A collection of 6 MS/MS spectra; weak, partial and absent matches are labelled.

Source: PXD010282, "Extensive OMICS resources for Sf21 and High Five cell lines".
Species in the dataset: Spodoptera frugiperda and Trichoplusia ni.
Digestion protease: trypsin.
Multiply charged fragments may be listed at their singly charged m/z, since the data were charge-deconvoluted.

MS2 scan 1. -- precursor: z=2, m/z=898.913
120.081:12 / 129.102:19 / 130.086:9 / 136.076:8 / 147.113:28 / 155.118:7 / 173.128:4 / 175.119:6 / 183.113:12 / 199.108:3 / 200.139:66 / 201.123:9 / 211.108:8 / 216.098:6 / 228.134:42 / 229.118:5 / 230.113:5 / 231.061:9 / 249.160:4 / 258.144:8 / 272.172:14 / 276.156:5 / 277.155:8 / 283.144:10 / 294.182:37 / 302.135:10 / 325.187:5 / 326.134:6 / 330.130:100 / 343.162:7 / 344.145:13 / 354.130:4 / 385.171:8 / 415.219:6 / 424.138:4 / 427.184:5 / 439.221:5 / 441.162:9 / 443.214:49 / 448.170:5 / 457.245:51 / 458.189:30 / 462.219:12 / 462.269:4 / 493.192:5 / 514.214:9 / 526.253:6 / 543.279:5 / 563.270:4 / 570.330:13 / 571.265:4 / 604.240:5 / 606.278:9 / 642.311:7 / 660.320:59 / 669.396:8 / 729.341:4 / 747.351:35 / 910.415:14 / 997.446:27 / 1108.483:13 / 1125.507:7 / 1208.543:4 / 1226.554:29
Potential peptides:
1) NLDDITQSYSPTGEEK	99%
Explained intensity: 56%
Cleavages seen: 13 of 15
Peak annotations:
* 129.102 = y1-H2O
* 130.086 = y1-NH3
* 136.076 = imm Y
* 147.113 = y1
* 199.108 = int PT
* 200.139 = a2
* 201.123 = int LD-CO
* 211.108 = b2-NH3
* 216.098 = int QS
* 228.134 = b2
* 229.118 = int LD
* 230.113 = int TQ
* 231.061 = int DD
* 258.144 = y2-H2O
* 276.156 = y2
* 326.134 = b3-NH3
* 343.162 = b3
* 344.145 = int LDD
* 385.171 = int PTGE
* 441.162 = b4-NH3
* 458.189 = b4
* 462.219 = y4
* 514.214 = int PTGEE
* 563.270 = y5
* 642.311 = y6-H2O
* 660.320 = y6
* 729.341 = y7-H2O
* 747.351 = y7
* 910.415 = y8
* 997.446 = y9
* 1108.483 = y10-NH3
* 1125.507 = y10
* 1208.543 = y11-H2O
* 1226.554 = y11

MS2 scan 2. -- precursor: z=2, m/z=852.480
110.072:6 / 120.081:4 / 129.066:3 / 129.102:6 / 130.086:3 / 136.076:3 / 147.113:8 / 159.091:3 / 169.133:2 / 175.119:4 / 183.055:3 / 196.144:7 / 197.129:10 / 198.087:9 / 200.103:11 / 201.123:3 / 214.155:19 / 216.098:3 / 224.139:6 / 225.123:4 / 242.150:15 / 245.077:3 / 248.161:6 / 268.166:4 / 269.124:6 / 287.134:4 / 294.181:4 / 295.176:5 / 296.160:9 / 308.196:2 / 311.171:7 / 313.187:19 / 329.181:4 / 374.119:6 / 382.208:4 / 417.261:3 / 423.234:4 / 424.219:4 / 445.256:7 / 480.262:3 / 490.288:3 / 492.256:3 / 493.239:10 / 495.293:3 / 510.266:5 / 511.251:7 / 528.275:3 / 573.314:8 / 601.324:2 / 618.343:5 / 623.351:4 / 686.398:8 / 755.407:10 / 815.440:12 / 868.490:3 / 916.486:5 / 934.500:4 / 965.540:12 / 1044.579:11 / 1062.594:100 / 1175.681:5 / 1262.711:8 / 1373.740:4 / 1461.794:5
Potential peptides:
1) QLAQSLPPLHQLETK as its M+1 isotope	99%
Explained intensity: 78%
Cleavages seen: 12 of 14
Peak annotations:
* 110.072 = imm H
* 129.102 = y1-H2O
* 130.086 = y1-NH3
* 147.113 = y1
* 198.087 = int QS-H2O
* 200.103 = int AQ
* 201.123 = int SL
* 214.155 = a2
* 216.098 = int QS
* 224.139 = b2-H2O
* 225.123 = b2-NH3
* 242.150 = b2
* 248.161 = y2
* 269.124 = int AQS-H2O
* 287.134 = int AQS
* 295.176 = b3-H2O
* 296.160 = b3-NH3
* 308.196 = int LPP
* 311.171 = int QSL-H2O
* 313.187 = b3
* 329.181 = int QSL
* 423.234 = b4-H2O
* 424.219 = b4-NH3
* 445.256 = int PPLH
* 490.288 = y4
* 510.266 = b5-H2O
* 511.251 = b5-NH3
* 528.275 = b5
* 573.314 = int PPLHQ
* 601.324 = y5-NH3
* 618.343 = y5
* 623.351 = b6-H2O
* 686.398 = int PPLHQL
* 755.407 = y6
* 868.490 = y7
* 965.540 = y8
* 1044.579 = y9-H2O
* 1062.594 = y9
* 1175.681 = y10
* 1262.711 = y11
* 1373.740 = y12-NH3
* 1461.794 = y13

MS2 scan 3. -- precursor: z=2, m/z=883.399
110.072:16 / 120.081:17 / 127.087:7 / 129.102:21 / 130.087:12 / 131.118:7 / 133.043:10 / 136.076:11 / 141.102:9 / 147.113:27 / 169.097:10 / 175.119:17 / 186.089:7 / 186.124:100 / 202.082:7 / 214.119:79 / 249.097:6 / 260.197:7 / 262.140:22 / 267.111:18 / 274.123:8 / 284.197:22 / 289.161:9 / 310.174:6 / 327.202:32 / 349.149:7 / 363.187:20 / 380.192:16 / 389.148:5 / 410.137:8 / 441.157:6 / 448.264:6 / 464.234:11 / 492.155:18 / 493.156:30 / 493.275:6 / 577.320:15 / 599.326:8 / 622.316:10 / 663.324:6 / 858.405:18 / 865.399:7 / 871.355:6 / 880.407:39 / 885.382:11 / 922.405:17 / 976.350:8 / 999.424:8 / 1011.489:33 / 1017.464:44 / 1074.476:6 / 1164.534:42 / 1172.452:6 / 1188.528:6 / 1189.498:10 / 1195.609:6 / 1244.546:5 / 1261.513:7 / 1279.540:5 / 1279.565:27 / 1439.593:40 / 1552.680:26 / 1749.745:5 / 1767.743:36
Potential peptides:
1) NVLC[Carbamidomethyl]N[Deamidated]FHGMDLTTDK	99%
Explained intensity: 59%
Cleavages seen: 11 of 14
Protein's organism: Spodoptera frugiperda
Peak annotations:
* 110.072 = imm H
* 120.081 = imm F
* 129.102 = y1-H2O
* 130.087 = y1-NH3
* 133.043 = imm C(cam)
* 147.113 = y1
* 186.124 = a2
* 214.119 = b2
* 262.140 = y2
* 274.123 = int LC[Carbamidomethyl]
* 310.174 = b3-NH3
* 327.202 = b3
* 363.187 = y3
* 389.148 = int LC[Carbamidomethyl]N[Deamidated]
* 441.157 = int HGMD
* 464.234 = y4
* 577.320 = y5
* 880.407 = y8
* 1017.464 = y9
* 1164.534 = y10
* 1172.452 = b10-NH3
* 1279.565 = y11
* 1439.593 = y12
* 1552.680 = y13

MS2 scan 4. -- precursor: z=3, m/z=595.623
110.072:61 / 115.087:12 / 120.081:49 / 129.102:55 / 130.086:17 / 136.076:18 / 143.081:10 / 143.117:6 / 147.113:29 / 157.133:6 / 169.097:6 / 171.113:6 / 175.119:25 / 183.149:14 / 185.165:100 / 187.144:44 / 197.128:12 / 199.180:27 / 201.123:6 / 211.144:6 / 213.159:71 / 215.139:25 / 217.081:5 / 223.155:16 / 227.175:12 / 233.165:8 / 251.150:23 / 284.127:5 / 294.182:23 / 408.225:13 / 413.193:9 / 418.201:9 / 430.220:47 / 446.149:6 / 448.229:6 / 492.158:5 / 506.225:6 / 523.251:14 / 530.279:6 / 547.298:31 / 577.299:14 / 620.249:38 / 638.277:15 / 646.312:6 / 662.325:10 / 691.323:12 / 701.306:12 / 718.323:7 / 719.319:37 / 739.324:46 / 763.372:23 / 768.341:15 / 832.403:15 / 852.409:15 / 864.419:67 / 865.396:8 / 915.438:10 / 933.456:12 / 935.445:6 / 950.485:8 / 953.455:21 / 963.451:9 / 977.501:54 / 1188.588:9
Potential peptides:
1) KSSDSDVITLTDDNFK	99%
Explained intensity: 35%
Cleavages seen: 10 of 15
Peak annotations:
* 120.081 = imm F
* 129.102 = y1-H2O
* 130.086 = y1-NH3
* 143.081 = b3-H2O^2+
* 147.113 = y1
* 294.182 = y2
* 408.225 = y3
* 446.149 = int TDDN
* 506.225 = y4-NH3
* 523.251 = y4
* 620.249 = b6
* 638.277 = y5
* 691.323 = a7
* 701.306 = b7-H2O
* 719.319 = b7
* 739.324 = y6
* 832.403 = b8
* 852.409 = y7
* 915.438 = b9-H2O
* 933.456 = b9
* 935.445 = y8-H2O
* 953.455 = y8

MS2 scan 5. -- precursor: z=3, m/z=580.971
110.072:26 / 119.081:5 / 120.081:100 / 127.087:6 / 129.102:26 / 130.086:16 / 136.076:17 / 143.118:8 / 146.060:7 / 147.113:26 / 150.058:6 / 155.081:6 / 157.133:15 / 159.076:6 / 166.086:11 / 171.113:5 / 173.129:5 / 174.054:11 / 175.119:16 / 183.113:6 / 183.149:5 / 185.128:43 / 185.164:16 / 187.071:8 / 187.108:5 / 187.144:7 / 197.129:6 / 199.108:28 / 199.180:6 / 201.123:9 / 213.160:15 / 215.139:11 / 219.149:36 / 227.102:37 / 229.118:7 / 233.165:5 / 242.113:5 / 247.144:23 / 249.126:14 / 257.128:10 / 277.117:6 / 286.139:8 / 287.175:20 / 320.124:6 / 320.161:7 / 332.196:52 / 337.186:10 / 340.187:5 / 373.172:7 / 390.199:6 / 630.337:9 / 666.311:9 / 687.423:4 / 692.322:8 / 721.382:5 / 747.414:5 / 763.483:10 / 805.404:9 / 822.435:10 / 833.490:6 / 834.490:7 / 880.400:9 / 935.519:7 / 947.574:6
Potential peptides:
1) HPNIVSVIDVFENEK as its M+1 isotope	75%
2) something unlisted	25%
Peak annotations:
* 110.072 = imm H
* 120.081 = imm F
* 129.102 = y1-H2O
* 130.086 = y1-NH3
* 147.113 = y1
* 373.172 = y3-NH3
* 390.199 = y3
* 630.337 = b6-H2O
* 666.311 = y5
* 747.414 = b7
* 880.400 = y7

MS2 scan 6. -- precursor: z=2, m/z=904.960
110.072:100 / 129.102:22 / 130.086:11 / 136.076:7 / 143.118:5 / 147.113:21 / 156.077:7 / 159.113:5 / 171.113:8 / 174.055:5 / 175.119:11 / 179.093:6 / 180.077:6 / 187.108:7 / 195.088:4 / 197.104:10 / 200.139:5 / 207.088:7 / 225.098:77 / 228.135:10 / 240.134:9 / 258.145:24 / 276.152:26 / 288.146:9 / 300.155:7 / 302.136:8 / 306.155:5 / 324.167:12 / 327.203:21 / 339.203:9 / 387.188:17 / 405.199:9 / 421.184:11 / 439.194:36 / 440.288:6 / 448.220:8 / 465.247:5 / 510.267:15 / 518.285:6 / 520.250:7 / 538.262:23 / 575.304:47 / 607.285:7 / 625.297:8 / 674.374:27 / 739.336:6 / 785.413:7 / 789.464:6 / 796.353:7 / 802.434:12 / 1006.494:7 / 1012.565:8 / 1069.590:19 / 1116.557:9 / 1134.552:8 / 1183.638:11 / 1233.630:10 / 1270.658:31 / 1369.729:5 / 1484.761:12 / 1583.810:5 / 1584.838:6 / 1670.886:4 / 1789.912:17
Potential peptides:
1) HSVDVSNGPLQVGLEEK as its M+1 isotope	99%
Explained intensity: 84%
Cleavages seen: 14 of 16
Peak annotations:
* 110.072 = imm H
* 129.102 = y1-H2O
* 130.086 = y1-NH3
* 143.118 = int GL-CO
* 147.113 = y1
* 159.113 = int SV-CO
* 171.113 = int GL
* 187.108 = int SV
* 197.104 = a2
* 200.139 = int QV-CO
* 207.088 = b2-H2O
* 225.098 = b2
* 228.135 = int QV
* 258.145 = y2-H2O
* 276.152 = y2
* 300.155 = int GLE
* 302.136 = int SVD
* 306.155 = b3-H2O
* 324.167 = b3
* 339.203 = int PLQ
* 387.188 = y3-H2O
* 405.199 = y3
* 421.184 = b4-H2O
* 439.194 = b4
* 510.267 = a5
* 518.285 = y4
* 520.250 = b5-H2O
* 538.262 = b5
* 575.304 = y5
* 607.285 = b6-H2O
* 625.297 = b6
* 674.374 = y6
* 739.336 = b7
* 785.413 = y7-NH3
* 796.353 = b8
* 802.434 = y7
* 1006.494 = b10
* 1012.565 = y9
* 1069.590 = y10
* 1116.557 = b11-H2O
* 1134.552 = b11
* 1183.638 = y11
* 1233.630 = b12
* 1270.658 = y12
* 1369.729 = y13
* 1484.761 = y14
* 1583.810 = y15